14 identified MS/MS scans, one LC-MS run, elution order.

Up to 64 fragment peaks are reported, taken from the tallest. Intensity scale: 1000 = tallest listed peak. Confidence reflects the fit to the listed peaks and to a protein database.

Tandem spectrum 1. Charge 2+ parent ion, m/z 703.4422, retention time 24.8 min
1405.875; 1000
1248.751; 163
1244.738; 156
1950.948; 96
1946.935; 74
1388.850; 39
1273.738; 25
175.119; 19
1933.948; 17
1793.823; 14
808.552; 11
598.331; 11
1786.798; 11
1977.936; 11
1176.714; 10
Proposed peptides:
1. [+304.2071]-AK[+304.2071]PASPAR 0.90
PTMs: a TMTpro tag on the N-terminus and a TMTpro tag on K2
Molecular formula: C50[13C]14H110N14[15N]4O16
Labelled peaks:
* 175.119 = y1
* 598.331 = y6
* 808.552 = b2
* 1405.875 = parent

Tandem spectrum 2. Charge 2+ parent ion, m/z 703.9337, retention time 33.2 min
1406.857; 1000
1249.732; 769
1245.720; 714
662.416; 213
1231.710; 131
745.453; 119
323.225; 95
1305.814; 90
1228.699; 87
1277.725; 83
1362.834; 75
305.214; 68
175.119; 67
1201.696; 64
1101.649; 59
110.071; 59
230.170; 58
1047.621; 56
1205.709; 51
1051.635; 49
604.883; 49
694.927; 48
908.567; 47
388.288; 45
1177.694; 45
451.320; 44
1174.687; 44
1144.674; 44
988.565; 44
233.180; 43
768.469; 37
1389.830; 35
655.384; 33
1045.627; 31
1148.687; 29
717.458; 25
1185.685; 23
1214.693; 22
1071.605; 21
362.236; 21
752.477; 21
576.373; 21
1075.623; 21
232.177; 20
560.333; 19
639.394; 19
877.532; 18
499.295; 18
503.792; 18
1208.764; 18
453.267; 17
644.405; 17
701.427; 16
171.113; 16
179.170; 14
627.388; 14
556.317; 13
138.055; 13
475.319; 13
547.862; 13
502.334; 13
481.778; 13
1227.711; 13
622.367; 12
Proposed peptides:
1. [+304.2071]-GHGVLHTLIR 0.90
PTMs: a TMTpro tag on the N-terminus
Molecular formula: C57[13C]7H108N18[15N]2O15
Labelled peaks:
* 110.071 = Imm-H
* 175.119 = y1
* 305.214 = whole tag
* 362.236 = b1
* 453.267 = b6^2
* 499.295 = b2
* 502.334 = y4
* 503.792 = b7^2
* 556.317 = b3
* 560.333 = b8^2
* 622.367 = y5-NH3
* 627.388 = a4
* 639.394 = y5
* 655.384 = b4
* 694.927 = parent-H2O^2
* 752.477 = y6
* 768.469 = b5
* 908.567 = y8
* 988.565 = b7-H2O
* 1045.627 = y9
* 1101.649 = b8-H2O
* 1406.857 = parent

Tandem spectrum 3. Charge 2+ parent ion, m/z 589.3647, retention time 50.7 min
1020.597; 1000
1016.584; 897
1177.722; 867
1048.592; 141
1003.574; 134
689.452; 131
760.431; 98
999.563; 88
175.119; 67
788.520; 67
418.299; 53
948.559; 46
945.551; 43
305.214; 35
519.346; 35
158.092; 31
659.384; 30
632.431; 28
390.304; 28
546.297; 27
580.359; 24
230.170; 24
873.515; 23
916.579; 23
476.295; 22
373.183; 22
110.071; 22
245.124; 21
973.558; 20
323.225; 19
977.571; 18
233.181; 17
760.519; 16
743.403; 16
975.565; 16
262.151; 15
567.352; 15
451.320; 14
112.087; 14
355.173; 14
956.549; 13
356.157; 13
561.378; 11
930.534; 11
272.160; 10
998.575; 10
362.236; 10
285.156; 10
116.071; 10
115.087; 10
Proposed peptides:
1. [+304.2071]-ITLGVQSR 0.99
PTMs: a TMTpro tag on the N-terminus
Molecular formula: C45[13C]7H93N13[15N]2O15
Labelled peaks:
* 112.087 = Imm-R-NH3
* 158.092 = y1-NH3
* 175.119 = y1
* 245.124 = y2-NH3
* 262.151 = y2
* 305.214 = whole tag
* 373.183 = y3-NH3
* 390.304 = a1
* 418.299 = b1
* 519.346 = b2
* 546.297 = y5
* 580.359 = parent-H2O^2
* 632.431 = b3
* 659.384 = y6
* 689.452 = b4
* 743.403 = y7-NH3
* 760.431 = y7
* 788.520 = b5
* 916.579 = b6
* 1177.722 = parent

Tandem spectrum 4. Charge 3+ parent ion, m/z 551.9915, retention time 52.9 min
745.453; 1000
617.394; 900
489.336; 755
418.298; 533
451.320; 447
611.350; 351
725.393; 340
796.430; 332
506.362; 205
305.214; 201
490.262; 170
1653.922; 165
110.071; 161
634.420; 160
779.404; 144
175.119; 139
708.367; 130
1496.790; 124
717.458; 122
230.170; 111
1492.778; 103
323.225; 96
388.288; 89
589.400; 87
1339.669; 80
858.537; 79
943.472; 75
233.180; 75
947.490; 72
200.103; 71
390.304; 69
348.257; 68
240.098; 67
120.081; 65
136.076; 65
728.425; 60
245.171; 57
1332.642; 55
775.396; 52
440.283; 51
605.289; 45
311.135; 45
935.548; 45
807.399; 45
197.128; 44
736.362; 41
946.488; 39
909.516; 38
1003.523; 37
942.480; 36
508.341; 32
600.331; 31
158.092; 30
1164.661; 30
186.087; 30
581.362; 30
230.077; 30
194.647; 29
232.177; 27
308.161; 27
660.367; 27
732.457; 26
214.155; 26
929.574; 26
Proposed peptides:
1. [+304.2071]-LAQQIANC[+57.0215]K[+304.2071] 0.99
PTMs: a TMTpro tag on the N-terminus, carbamidomethylation on C8 and a TMTpro tag on K9
Molecular formula: C59[13C]14H126N16[15N]4O20S
Labelled peaks:
* 158.092 = internal-AN-CO
* 186.087 = internal-AN
* 200.103 = internal-AQ
* 305.214 = whole tag
* 390.304 = a1
* 418.298 = b1
* 451.320 = y1
* 489.336 = b2
* 589.400 = a3
* 611.350 = y2
* 617.394 = b3
* 708.367 = y3-NH3
* 717.458 = a4
* 725.393 = y3
* 728.425 = b4-NH3
* 745.453 = b4
* 779.404 = y4-NH3
* 796.430 = y4
* 858.537 = b5
* 909.516 = y5
* 929.574 = b6

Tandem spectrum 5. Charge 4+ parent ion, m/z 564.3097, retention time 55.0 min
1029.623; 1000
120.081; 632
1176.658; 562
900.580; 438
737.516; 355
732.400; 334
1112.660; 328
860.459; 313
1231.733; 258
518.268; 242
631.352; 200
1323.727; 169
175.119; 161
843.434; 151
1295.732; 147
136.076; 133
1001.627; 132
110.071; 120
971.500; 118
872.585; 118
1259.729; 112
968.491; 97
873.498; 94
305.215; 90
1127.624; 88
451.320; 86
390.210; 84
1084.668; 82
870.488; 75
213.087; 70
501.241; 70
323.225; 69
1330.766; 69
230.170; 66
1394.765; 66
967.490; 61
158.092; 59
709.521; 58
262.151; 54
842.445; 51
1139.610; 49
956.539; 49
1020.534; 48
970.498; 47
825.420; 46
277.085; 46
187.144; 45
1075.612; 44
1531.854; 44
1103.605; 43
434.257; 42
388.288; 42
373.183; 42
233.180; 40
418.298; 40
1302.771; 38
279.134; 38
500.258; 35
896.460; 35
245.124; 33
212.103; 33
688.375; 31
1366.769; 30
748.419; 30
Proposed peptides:
1. [+304.2071]-K[+304.2071]YEM[+15.9949]FAQTLQQSR 0.99
PTMs: a TMTpro tag on the N-terminus, a TMTpro tag on K1 and oxidation on M4
Molecular formula: C87[13C]14H162N22[15N]4O29S
Labelled peaks:
* 120.081 = Imm-F
* 136.076 = Imm-Y
* 158.092 = y1-NH3
* 175.119 = y1
* 245.124 = y2-NH3
* 262.151 = y2
* 277.085 = internal-EM[+15.9949]
* 305.215 = whole tag
* 373.183 = y3-NH3
* 390.210 = y3
* 500.258 = y4-H2O
* 501.241 = y4-NH3
* 518.268 = y4
* 631.352 = y5
* 709.521 = a1
* 732.400 = y6
* 737.516 = b1
* 842.445 = y7-H2O
* 843.434 = y7-NH3
* 860.459 = y7
* 872.585 = a2
* 900.580 = b2
* 1001.627 = a3
* 1029.623 = b3
* 1112.660 = b4-CH4SO
* 1176.658 = b4
* 1259.729 = b5-CH4SO
* 1295.732 = a5
* 1323.727 = b5
* 1330.766 = b6-CH4SO
* 1366.769 = a6
* 1394.765 = b6

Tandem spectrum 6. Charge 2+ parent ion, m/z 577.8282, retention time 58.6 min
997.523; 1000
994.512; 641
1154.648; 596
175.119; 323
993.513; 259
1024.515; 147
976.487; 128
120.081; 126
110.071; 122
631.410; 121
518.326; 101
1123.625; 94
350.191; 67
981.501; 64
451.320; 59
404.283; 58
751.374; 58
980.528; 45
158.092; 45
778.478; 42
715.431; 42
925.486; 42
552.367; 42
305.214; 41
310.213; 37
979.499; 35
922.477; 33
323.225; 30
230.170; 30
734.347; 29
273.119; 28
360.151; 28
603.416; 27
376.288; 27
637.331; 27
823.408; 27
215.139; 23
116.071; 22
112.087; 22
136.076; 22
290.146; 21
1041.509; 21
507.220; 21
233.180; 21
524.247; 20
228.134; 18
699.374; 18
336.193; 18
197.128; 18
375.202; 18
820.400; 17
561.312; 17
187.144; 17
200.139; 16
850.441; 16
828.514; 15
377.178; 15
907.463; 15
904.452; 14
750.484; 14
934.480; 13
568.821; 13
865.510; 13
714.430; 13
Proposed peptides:
1. [+304.2071]-VNLFSDR 0.99
PTMs: a TMTpro tag on the N-terminus
Molecular formula: C45[13C]7H84N12[15N]2O15
Labelled peaks:
* 112.087 = Imm-R-NH3
* 120.081 = Imm-F
* 158.092 = y1-NH3
* 175.119 = y1
* 273.119 = y2-NH3
* 290.146 = y2
* 305.214 = whole tag
* 360.151 = y3-NH3
* 375.202 = internal-NLF
* 376.288 = a1
* 377.178 = y3
* 404.283 = b1
* 507.220 = y4-NH3
* 518.326 = b2
* 524.247 = y4
* 568.821 = parent-H2O^2
* 603.416 = a3
* 631.410 = b3
* 637.331 = y5
* 734.347 = y6-NH3
* 750.484 = a4
* 751.374 = y6
* 778.478 = b4
* 865.510 = b5
* 1154.648 = parent

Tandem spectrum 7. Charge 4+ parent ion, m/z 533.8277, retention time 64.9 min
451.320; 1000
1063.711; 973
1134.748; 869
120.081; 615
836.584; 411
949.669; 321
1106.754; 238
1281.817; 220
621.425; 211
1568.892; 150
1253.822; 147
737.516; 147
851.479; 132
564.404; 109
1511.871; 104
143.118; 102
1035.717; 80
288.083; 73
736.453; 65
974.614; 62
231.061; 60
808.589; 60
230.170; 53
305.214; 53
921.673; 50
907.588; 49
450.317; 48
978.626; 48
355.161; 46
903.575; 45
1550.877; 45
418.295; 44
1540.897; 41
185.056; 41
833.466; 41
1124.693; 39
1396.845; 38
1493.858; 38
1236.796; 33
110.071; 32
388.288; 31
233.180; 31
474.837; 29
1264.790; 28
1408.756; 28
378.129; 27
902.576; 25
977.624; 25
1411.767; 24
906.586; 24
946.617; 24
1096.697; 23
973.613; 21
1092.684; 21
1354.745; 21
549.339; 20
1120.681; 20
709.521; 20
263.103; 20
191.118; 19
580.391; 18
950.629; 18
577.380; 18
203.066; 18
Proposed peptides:
1. [+304.2071]-K[+304.2071]VINAFDDGLK[+304.2071] 0.99
PTMs: a TMTpro tag on the N-terminus, a TMTpro tag on K1 and a TMTpro tag on K11
Molecular formula: C79[13C]21H165N17[15N]6O26
Labelled peaks:
* 120.081 = Imm-F
* 203.066 = internal-DD-CO
* 231.061 = internal-DD
* 263.103 = internal-FD
* 288.083 = internal-DDG
* 305.214 = whole tag
* 378.129 = internal-FDD
* 451.320 = y1
* 564.404 = y2
* 621.425 = y3
* 709.521 = a1
* 736.453 = y4
* 737.516 = b1
* 808.589 = a2
* 833.466 = y5-H2O
* 836.584 = b2
* 851.479 = y5
* 921.673 = a3
* 949.669 = b3
* 1035.717 = a4
* 1063.711 = b4
* 1106.754 = a5
* 1134.748 = b5
* 1253.822 = a6
* 1264.790 = b6-NH3
* 1281.817 = b6
* 1396.845 = b7
* 1493.858 = b8-H2O
* 1511.871 = b8
* 1540.897 = a9
* 1550.877 = b9-H2O
* 1568.892 = b9

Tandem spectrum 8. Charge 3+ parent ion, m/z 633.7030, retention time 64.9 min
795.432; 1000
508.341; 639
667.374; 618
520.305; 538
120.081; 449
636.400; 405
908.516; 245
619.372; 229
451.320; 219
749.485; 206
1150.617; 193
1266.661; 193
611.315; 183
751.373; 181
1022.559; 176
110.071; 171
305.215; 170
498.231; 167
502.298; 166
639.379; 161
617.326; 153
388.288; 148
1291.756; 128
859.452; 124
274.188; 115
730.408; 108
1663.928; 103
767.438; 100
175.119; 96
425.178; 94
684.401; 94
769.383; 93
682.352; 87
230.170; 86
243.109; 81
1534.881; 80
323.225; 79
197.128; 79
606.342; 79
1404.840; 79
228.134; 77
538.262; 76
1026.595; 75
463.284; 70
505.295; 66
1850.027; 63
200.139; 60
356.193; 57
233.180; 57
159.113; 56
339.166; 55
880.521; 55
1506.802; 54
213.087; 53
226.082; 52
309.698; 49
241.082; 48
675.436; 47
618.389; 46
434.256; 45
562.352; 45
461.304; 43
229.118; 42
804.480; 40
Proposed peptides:
1. [+304.2071]-GTGFQLNQLQGK[+304.2071] 0.99
PTMs: a TMTpro tag on the N-terminus and a TMTpro tag on K12
Molecular formula: C72[13C]14H141N19[15N]4O24
Labelled peaks:
* 120.081 = Imm-F
* 200.139 = internal-LN-CO
* 228.134 = internal-LN
* 243.109 = internal-NQ
* 305.215 = whole tag
* 356.193 = internal-QLN
* 451.320 = y1
* 463.284 = b2
* 502.298 = b3-H2O
* 508.341 = y2
* 520.305 = b3
* 618.389 = y3-H2O
* 619.372 = y3-NH3
* 636.400 = y3
* 639.379 = a4
* 667.374 = b4
* 749.485 = y4
* 767.438 = a5
* 795.432 = b5
* 880.521 = a6
* 908.516 = b6
* 1022.559 = b7
* 1150.617 = b8

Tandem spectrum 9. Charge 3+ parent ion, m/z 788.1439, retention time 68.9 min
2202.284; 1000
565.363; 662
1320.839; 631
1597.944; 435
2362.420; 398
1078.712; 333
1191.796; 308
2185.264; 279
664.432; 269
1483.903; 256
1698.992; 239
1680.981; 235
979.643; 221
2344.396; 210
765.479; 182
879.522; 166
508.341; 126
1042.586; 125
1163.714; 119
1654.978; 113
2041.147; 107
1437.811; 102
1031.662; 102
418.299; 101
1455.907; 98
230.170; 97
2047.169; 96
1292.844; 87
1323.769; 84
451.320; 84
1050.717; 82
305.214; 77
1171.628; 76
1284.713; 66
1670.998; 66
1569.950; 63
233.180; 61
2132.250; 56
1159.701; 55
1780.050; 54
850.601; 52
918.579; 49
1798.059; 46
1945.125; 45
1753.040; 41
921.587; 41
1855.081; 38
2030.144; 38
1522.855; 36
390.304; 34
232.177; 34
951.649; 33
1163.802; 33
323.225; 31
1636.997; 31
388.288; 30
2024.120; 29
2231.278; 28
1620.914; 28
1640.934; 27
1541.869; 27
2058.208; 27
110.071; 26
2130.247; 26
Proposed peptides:
1. [+304.2071]-IK[+304.2071]EVLEYNTVGGK[+304.2071] 0.99
PTMs: a TMTpro tag on the N-terminus, a TMTpro tag on K2 and a TMTpro tag on K13
Molecular formula: C89[13C]21H183N19[15N]6O30
Labelled peaks:
* 305.214 = whole tag
* 390.304 = a1
* 418.299 = b1
* 451.320 = y1
* 508.341 = y2
* 565.363 = y3
* 664.432 = y4
* 765.479 = y5
* 850.601 = b2
* 879.522 = y6
* 951.649 = a3
* 979.643 = b3
* 1042.586 = y7
* 1050.717 = a4
* 1078.712 = b4
* 1163.802 = a5
* 1171.628 = y8
* 1191.796 = b5
* 1284.713 = y9
* 1292.844 = a6
* 1320.839 = b6
* 1455.907 = a7
* 1483.903 = b7
* 1569.950 = a8
* 1597.944 = b8
* 1670.998 = a9
* 1680.981 = b9-H2O
* 1698.992 = b9
* 1780.050 = b10-H2O
* 1798.059 = b10
* 1855.081 = b11
* 1945.125 = y12
* 2362.420 = parent

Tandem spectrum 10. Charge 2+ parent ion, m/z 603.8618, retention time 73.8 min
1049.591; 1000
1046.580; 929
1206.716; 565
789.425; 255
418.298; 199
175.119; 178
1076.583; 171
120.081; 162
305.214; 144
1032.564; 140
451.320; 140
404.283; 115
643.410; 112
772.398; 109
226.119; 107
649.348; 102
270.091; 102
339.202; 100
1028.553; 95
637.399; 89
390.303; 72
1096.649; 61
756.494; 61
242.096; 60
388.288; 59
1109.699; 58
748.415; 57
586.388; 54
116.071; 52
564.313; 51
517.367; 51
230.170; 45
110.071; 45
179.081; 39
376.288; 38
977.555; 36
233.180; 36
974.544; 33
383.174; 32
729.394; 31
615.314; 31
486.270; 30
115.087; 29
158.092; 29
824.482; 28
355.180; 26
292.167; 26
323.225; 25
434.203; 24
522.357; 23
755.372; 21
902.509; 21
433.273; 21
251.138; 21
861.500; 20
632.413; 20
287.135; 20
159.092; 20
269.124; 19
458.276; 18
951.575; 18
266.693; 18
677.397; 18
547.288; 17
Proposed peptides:
1. [+304.2071]-LPQLFER 0.95
PTMs: a TMTpro tag on the N-terminus
Molecular formula: C50[13C]7H92N12[15N]2O14
Labelled peaks:
* 120.081 = Imm-F
* 158.092 = y1-NH3
* 175.119 = y1
* 287.135 = y2-NH3
* 305.214 = whole tag
* 339.202 = internal-PQL
* 390.303 = a1
* 418.298 = b1
* 434.203 = y3-NH3
* 486.270 = internal-PQLF
* 547.288 = y4-NH3
* 564.313 = y4
* 615.314 = internal-PQLFE
* 643.410 = b3
* 756.494 = b4
* 772.398 = y6-NH3
* 789.425 = y6
* 1206.716 = parent

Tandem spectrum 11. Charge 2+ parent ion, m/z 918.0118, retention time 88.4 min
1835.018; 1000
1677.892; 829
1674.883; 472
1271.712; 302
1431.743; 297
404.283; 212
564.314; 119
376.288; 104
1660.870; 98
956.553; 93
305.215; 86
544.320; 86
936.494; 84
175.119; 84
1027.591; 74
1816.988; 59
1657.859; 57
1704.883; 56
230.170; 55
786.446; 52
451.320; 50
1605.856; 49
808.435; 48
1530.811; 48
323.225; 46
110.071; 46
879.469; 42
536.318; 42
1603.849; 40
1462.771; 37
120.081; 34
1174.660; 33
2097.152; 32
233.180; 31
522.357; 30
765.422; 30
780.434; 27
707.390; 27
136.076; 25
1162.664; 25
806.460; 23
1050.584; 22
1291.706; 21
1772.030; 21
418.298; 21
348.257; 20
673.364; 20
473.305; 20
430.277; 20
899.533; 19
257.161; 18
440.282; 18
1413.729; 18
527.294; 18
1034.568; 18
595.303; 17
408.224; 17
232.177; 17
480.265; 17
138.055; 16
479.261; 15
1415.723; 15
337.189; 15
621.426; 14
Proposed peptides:
1. [+304.2071]-VC[+57.0215]PFAGILENGVVR 0.99
PTMs: a TMTpro tag on the N-terminus and carbamidomethylation on C2
Molecular formula: C76[13C]7H136N20[15N]2O22S
Labelled peaks:
* 120.081 = Imm-F
* 175.119 = y1
* 257.161 = y2-NH3
* 305.215 = whole tag
* 376.288 = a1
* 404.283 = b1
* 430.277 = y4
* 527.294 = y5-NH3
* 536.318 = a2
* 544.320 = y5
* 564.314 = b2
* 673.364 = y6
* 786.446 = y7
* 808.435 = b4
* 879.469 = b5
* 899.533 = y8
* 936.494 = b6
* 956.553 = y9
* 1027.591 = y10
* 1162.664 = b8
* 1174.660 = y11
* 1271.712 = y12
* 1291.706 = b9
* 1413.729 = y13-H2O
* 1431.743 = y13
* 1462.771 = b11
* 1835.018 = parent

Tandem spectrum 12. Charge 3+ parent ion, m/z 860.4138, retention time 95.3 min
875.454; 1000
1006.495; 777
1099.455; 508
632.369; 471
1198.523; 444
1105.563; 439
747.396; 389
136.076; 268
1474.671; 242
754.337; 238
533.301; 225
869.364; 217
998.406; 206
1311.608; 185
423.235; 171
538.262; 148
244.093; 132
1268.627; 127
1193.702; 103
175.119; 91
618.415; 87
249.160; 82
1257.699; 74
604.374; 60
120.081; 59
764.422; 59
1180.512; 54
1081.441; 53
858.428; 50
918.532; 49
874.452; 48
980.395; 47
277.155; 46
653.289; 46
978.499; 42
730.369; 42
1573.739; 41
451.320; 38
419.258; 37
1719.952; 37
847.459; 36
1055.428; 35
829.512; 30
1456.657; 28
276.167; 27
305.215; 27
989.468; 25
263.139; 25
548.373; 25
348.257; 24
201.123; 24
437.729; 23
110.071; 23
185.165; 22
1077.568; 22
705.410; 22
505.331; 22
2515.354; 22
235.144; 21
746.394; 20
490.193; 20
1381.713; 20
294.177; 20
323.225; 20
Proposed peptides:
1. [+304.2071]-NNVDQMVYIVTEDTDDFTR 0.99
PTMs: a TMTpro tag on the N-terminus
Molecular formula: C104[13C]7H172N26[15N]2O40S
Labelled peaks:
* 120.081 = Imm-F
* 136.076 = Imm-Y
* 175.119 = y1
* 201.123 = internal-VT
* 235.144 = internal-VY-CO
* 244.093 = internal-DQ
* 249.160 = internal-YI-CO
* 263.139 = internal-VY
* 276.167 = y2
* 277.155 = internal-YI
* 305.215 = whole tag
* 419.258 = b1
* 423.235 = y3
* 533.301 = b2
* 538.262 = y4
* 604.374 = a3
* 632.369 = b3
* 653.289 = y5
* 730.369 = b4-NH3
* 747.396 = b4
* 754.337 = y6
* 847.459 = a5
* 858.428 = b5-NH3
* 869.364 = y7
* 875.454 = b5
* 978.499 = a6
* 980.395 = y8-H2O
* 989.468 = b6-NH3
* 998.406 = y8
* 1006.495 = b6
* 1077.568 = a7
* 1081.441 = y9-H2O
* 1099.455 = y9
* 1105.563 = b7
* 1180.512 = y10-H2O
* 1198.523 = y10
* 1268.627 = b8
* 1311.608 = y11
* 1381.713 = b9
* 1456.657 = y12-H2O
* 1474.671 = y12
* 1573.739 = y13

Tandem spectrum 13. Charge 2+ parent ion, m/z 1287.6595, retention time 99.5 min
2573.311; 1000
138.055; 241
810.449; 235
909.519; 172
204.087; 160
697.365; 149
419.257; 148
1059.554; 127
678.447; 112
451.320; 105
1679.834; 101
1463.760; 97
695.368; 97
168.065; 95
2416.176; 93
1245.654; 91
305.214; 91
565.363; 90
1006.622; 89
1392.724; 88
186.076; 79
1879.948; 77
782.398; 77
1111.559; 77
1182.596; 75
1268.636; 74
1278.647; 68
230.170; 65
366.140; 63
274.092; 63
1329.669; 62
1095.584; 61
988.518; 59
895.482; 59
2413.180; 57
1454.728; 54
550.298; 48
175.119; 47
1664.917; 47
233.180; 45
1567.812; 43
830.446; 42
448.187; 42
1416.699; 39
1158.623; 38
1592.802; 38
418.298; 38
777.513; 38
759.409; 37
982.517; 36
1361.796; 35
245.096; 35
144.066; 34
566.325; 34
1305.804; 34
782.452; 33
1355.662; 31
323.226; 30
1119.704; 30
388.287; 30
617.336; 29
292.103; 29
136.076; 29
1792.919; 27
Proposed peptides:
1. [+304.2071]-NFESLSEAFSVASAAAALSQNR 0.99
PTMs: a TMTpro tag on the N-terminus
Molecular formula: C105[13C]7H177N29[15N]2O38
Labelled peaks:
* 175.119 = y1
* 305.214 = whole tag
* 419.257 = b1
* 566.325 = b2
* 617.336 = y5
* 695.368 = b3
* 759.409 = y7
* 782.398 = b4
* 830.446 = y8
* 895.482 = b5
* 982.517 = b6
* 988.518 = y10
* 1059.554 = y11
* 1111.559 = b7
* 1158.623 = y12
* 1182.596 = b8
* 1245.654 = y13
* 1278.647 = parent-H2O^2
* 1329.669 = b9
* 1392.724 = y14
* 1416.699 = b10
* 1463.760 = y15
* 1592.802 = y16
* 1679.834 = y17
* 1792.919 = y18
* 1879.948 = y19

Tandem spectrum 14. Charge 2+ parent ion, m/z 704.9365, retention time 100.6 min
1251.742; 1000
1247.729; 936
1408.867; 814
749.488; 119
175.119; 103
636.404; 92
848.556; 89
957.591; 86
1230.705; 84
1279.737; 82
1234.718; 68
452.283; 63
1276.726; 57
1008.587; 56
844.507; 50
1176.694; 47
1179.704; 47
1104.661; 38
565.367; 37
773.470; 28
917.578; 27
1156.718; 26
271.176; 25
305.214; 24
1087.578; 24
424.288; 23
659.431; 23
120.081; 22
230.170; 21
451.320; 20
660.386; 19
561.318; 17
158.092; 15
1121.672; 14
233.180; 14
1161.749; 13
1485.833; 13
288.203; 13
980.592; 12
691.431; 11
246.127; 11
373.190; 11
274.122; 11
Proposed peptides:
1. [+304.2071]-FLALVC[+57.0215]ILR 0.99
PTMs: a TMTpro tag on the N-terminus and carbamidomethylation on C6
Molecular formula: C60[13C]7H114N14[15N]2O14S
Labelled peaks:
* 120.081 = Imm-F
* 158.092 = y1-NH3
* 175.119 = y1
* 271.176 = y2-NH3
* 288.203 = y2
* 305.214 = whole tag
* 373.190 = internal-LVC[+57.0215]
* 424.288 = a1
* 452.283 = b1
* 561.318 = y4
* 565.367 = b2
* 636.404 = b3
* 660.386 = y5
* 749.488 = b4
* 773.470 = y6
* 844.507 = y7
* 848.556 = b5
* 957.591 = y8
* 980.592 = a6
* 1008.587 = b6
* 1121.672 = b7
* 1408.867 = parent

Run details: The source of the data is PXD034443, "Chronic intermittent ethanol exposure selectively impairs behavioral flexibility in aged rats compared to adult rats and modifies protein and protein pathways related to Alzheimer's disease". The sample was sourced from Rattus norvegicus. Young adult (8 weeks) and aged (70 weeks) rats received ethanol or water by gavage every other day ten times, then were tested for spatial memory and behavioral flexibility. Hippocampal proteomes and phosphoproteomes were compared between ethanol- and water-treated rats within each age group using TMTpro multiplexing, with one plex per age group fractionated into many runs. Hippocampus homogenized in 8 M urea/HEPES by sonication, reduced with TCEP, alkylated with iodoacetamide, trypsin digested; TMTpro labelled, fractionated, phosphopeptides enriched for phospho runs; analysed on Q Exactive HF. Conditions of this sample: material: hippocampus; time: aged (70 weeks old at start); tmt mix: ethanol gavage and water gavage rats; fraction: 13. Proteolytic enzyme: trypsin. The measurements were made on Q Exactive HF.